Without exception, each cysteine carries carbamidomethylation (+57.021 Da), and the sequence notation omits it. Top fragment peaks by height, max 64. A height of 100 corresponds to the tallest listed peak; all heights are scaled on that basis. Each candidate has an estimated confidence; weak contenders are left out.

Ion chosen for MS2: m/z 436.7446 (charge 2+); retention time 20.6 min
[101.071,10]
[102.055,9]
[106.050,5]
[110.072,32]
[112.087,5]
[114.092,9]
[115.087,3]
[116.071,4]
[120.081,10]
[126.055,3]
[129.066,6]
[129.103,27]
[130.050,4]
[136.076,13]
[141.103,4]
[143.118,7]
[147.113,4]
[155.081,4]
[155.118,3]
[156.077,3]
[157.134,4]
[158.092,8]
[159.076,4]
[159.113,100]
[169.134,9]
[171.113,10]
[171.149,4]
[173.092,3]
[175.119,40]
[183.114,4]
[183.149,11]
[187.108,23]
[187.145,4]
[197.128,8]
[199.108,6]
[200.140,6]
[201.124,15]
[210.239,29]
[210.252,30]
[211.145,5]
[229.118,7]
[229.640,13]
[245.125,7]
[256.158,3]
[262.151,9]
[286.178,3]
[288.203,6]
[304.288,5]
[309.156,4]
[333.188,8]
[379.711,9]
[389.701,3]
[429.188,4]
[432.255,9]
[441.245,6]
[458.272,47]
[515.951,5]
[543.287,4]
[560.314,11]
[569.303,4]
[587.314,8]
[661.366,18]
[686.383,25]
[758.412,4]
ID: SVVEPVSR 0.95
Modifications: none
Calculated mass: 871.4763 Da
Error: -1.9 ppm
Intensity explained: 49%
Cleavages seen: 5 of 7
Residues whose order the peaks leave open: S1-V2, P5-V6
Annotated peaks: 102.055 = imm. E | 112.087 = imm. R-NH3 | 158.092 = y1-NH3 | 159.113 = a2 | 169.134 = int(PV-CO) | 175.119 = y1 | 187.108 = b2 | 197.128 = int(PV) | 201.124 = int(VE-CO) | 229.118 = int(VE) | 229.640 = y4 2+ | 245.125 = y2-NH3 | 262.151 = y2 | 286.178 = b3 | 441.245 = y4-NH3 | 458.272 = y4 | 569.303 = y5-H2O | 587.314 = y5 | 686.383 = y6

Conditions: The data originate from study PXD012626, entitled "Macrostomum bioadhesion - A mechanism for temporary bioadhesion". organism=Macrostomum lignano. The sample: strain: DV1. The digesting enzyme was trypsin. The instrument in this experiment was Q Exactive; ions were fragmented by HCD.